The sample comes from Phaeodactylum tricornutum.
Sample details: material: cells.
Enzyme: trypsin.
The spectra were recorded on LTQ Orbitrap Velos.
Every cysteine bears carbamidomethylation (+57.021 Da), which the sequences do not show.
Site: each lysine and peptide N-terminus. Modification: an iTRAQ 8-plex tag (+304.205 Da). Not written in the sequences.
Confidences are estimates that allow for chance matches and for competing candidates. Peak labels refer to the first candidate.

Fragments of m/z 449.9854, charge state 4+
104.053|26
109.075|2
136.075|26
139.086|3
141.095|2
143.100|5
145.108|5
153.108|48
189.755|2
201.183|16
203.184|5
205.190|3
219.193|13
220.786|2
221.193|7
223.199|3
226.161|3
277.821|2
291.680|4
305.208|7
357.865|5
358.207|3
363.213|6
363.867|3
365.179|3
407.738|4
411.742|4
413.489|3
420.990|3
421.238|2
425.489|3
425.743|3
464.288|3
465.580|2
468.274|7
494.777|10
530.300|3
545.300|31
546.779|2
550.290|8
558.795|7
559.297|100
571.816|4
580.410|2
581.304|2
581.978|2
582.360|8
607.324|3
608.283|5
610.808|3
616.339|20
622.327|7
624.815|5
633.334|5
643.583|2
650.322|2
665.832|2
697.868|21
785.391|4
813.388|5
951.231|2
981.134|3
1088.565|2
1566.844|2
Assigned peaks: 559.297 (b7-H3PO4^2); 136.075 (Imm-Y); 104.053 (Imm-M); 616.339 (y8-H3PO4^2); 494.777 (b6-H3PO4^2); 582.360 (y2); 468.274 (b1); 305.208 (cleaved tag); 363.213 (b3^2); 608.283 (b7^2); 624.815 (b8-H3PO4^2); 411.742 (b4^2); 291.680 (y2^2); 425.489 (prec-H3PO4^4); 226.161 (y1^2); 425.743 (prec-H3PO4^4 isotope)
Best hit: YTRPPS(ph)EMK
How sure: high, 99%
Competing matches: none found
Mods: phosphorylation on S6
Elemental formula: C62[13C]14H126N19[15N]2O24PS
Monoisotopic mass: 1795.9153 Da
Precursor mass error: -1.6 ppm
Matched intensity: 46%
Bonds covered: 5 of 8
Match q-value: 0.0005
Source protein: DUF6824 domain-containing protein (PHATRDRAFT_50479, B7GE84)
Protein's organism: Phaeodactylum tricornutum